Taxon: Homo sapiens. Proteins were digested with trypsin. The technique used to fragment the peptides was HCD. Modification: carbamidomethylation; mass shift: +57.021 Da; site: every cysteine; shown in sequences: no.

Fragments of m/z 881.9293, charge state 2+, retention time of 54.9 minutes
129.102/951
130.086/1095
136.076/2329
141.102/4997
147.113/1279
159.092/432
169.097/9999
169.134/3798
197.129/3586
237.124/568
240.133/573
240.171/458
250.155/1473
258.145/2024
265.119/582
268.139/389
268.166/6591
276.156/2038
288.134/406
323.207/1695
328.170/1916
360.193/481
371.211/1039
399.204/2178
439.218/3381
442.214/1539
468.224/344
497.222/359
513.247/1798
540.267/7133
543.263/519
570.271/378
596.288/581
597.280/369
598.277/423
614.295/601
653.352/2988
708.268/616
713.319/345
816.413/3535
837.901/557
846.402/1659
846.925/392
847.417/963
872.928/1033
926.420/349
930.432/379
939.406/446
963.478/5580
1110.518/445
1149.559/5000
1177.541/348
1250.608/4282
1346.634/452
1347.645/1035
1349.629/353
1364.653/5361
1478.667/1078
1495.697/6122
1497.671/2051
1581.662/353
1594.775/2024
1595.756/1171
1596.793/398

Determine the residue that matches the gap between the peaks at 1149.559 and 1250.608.
The spacing comes out at 101.049. That corresponds to threonine (T), residue mass 101.048.

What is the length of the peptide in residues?
14 amino acid residues.

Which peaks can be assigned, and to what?
- 147.113: y1
- 276.156: y2
- 439.218: y3
- 540.267: y4
- 653.352: y5
- 816.413: y6
- 963.478: y7
- 1149.559: y8
- 1250.608: y9
- 1364.653: y10
- 1495.697: y11
- 1594.775: y12
- 846.402: y13²⁺
- 169.097: b2
- 268.166: b3
- 399.204: b4
- 513.247: b5
- 614.295: b6
- 1110.518: b9
- 129.102: y1-H2O
- 130.086: y1-NH3
- 258.145: y2-H2O
- 1346.634: y10-H2O
- 1478.667: y11-NH3
- 837.901: y13-NH3²⁺
- 250.155: b3-H2O
- 596.288: b6-H2O
- 141.102: a2
- 240.171: a3
- 371.211: a4
- 872.928: prec-H2O²⁺
- 169.134: int PV-CO
- 197.129: int PV
- 237.124: int TY-CO
- 265.119: int TY
- 288.134: int TW
- 328.170: int PVM
- 442.214: int PVMN
- 497.222: int WFY
- 543.263: int PVMNT
- 136.076: Imm-Y
- 159.092: Imm-W

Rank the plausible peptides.
APVMNTWFYITYEK, 99%